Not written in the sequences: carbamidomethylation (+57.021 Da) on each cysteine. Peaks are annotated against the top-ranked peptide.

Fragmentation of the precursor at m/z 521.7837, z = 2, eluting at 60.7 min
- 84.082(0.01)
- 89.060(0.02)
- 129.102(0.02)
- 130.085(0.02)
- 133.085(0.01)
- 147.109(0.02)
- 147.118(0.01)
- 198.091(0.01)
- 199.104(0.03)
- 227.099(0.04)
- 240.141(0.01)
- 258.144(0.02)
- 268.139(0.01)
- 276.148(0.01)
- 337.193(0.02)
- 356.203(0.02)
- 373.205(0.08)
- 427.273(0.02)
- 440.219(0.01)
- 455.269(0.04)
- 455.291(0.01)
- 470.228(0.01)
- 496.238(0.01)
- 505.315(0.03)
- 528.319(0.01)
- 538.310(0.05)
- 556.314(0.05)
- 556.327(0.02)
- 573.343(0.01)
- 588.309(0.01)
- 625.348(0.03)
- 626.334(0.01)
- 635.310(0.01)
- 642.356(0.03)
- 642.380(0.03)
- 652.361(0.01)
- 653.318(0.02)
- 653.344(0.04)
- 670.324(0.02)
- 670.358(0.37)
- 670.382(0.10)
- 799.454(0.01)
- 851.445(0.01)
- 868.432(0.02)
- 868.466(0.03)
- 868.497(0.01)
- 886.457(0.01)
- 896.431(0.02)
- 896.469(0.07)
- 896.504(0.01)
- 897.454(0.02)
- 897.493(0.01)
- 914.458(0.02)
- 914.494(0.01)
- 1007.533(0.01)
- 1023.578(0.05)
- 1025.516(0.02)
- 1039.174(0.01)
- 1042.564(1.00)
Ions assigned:
* 373.205 = y3+ +PEK
* 886.457 = y8+
* 356.203 = b3+ +RQA
* 455.269 = b4+ +V
* 556.314 = b5+ +T
* 670.358 = b6+ +N
* 129.102 = y1-H2O+
* 130.085 = y1-NH3+
* 258.144 = y2-H2O+
* 470.228 = y4-NH3+
* 670.324 = y6-NH3+
* 868.432 = y8-H2O+
* 268.139 = b2-NH3+
* 538.310 = b5-H2O+
* 440.219 = b8-NH3++
* 427.273 = a4+
* 528.319 = a5+
* 1042.564 = prec+
Leading candidate: RQAVTNPEK (almost certain, 99%)
Mods: none; Mass error: -3.7 ppm; Explained intensity: 66%; Backbone bonds with an ion: 5 of 8; Protein's organism: Helicobacter pylori; Observed mass: 1041.553 Da; Order not fixed by the main ion series: Q2-A3, P7-K9

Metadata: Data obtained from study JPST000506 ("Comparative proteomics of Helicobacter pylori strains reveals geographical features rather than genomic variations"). Conditions of this sample: organism: Helicobacter pylori. The proteins had been digested by trypsin.